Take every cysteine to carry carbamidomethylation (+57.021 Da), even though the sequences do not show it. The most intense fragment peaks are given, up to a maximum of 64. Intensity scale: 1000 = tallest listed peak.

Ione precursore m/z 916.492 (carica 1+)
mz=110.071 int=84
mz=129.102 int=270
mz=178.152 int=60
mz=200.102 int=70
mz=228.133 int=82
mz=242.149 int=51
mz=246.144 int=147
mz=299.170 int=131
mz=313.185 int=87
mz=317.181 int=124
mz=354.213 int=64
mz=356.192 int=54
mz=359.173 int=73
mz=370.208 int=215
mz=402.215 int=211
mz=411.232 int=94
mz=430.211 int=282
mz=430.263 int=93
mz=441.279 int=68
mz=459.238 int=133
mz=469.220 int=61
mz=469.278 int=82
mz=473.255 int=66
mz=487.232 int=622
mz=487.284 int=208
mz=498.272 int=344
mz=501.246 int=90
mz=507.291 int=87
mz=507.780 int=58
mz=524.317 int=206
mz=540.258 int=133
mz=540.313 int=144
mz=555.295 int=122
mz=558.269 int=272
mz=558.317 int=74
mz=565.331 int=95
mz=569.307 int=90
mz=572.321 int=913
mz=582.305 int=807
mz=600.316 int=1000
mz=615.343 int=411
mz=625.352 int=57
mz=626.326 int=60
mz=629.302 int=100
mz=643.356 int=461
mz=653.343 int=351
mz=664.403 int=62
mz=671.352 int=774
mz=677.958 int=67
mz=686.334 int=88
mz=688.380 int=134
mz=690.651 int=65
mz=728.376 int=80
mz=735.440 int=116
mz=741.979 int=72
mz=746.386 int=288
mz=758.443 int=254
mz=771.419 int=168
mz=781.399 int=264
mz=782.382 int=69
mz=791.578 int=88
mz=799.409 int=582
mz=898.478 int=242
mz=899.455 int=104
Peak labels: 246.14 [y2 +QV], 317.18 [y3 +A], 430.26 [y4 +I], 487.28 [y5 +G], 558.32 [y6 +A], 615.34 [y7 +G], 746.39 [y8 +M], 359.17 [b4], 430.21 [b5 +A], 487.23 [b6 +G], 600.32 [b7 +I], 671.35 [b8 +A], 799.41 [b9 +Q], 228.13 [y2-H2O], 299.17 [y3-H2O], 469.22 [b6-H2O], 582.31 [b7-H2O], 653.34 [b8-H2O], 781.40 [b9-H2O], 782.38 [b9-NH3], 402.22 [a5], 459.24 [a6], 572.32 [a7], 643.36 [a8], 771.42 [a9], 898.48 [precursor-H2O], 899.46 [precursor-NH3], 200.10 [internal AQ], 242.15 [internal AGI], 313.19 [internal IAQ], 370.21 [internal GIAQ]
Top candidate: GLMGAGIAQV
Certainty: 99%
Also possible: none close
Modifications: none
Elemental formula: C39H69N11O12S
Theoretical neutral mass: 915.4848 Da
Intensity explained: 71%
Bonds covered: 8 of 9
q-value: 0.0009
Precursor neutral mass: 915.485 Da
Order not fixed by the main ion series: G1-L2

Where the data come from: Sample details: organism: Homo sapiens infected with Mycobacterium bovis BCG; strain: THP-1; material: macrophage-like cells (PMA-differentiated); treatment: infection with BCG-GFP; extract: HLA class I-bound peptides (W6/32 immunoprecipitation); fraction: pooled even HPLC fractions. The analysis was done without digesting the sample with a protease. Note that the instrument was Orbitrap Fusion Lumos.